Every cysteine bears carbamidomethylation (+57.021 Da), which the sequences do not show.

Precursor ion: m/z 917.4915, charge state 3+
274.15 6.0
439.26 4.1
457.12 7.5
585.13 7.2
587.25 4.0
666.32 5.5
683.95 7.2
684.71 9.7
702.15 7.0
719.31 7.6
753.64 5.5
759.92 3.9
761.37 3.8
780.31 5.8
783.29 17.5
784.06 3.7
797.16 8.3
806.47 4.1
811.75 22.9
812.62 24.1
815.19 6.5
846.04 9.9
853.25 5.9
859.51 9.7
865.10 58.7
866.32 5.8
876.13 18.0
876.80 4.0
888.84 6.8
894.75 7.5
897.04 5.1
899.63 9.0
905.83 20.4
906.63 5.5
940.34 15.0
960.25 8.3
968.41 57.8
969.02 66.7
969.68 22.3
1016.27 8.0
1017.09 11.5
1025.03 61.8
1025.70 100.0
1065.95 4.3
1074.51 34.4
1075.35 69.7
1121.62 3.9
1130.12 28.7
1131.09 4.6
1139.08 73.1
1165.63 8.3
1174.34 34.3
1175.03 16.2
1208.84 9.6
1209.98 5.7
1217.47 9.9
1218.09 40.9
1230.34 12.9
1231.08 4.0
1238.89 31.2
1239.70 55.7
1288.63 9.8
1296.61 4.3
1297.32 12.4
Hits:
1. SAGTSAQVLGQEGKYTLVRLNSSEVR: 99%
Mods: none
Calculated mass: 2749.4359 Da
Precursor mass error: +6.1 ppm
Intensity explained: 49%
Cleavages seen: 14 of 25
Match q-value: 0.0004
From protein: Large ribosomal subunit protein uL2 (rplB, A0A2T5IPC1)
Protein positions: 157-182
Taxon: Trichococcus patagoniensis
Measured neutral mass: 2749.453 Da
Stretches of unproven order: S1-A2, G13-S23
Annotated peaks:
  274.15 y2
  457.12 b6-H2O
  683.95 y18+++
  702.15 b8
  783.29 y13++ or y21+++
  811.75 y14++
  846.04 y23+++
  859.51 b25+++ or y24-NH3+++
  865.10 y24+++
  876.13 y15++
  940.34 y16++
  968.41 y17++
  1016.27 y18-H2O++
  1025.03 y18++
  1074.51 y19++
  1139.08 y20++
  1174.34 y21++
  1175.03 b23++
  1208.84 y22-H2O++
  1218.09 y22++
  1230.34 b24-H2O++
  1238.89 b24++
  1288.63 b25++

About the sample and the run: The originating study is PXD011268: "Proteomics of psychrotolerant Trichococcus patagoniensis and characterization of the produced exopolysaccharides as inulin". The material is from Trichococcus patagoniensis. Recorded for this sample: strain: DSM 18806T; material: cells; treatment: growth at 30 °C; extract: French press lysate, in-gel tryptic digest; fraction: gel slice c. Proteins were digested with trypsin. Instrument: LTQ Orbitrap; fragmentation: CID. Fragment masses are of low resolution, good to about 0.5 m/z.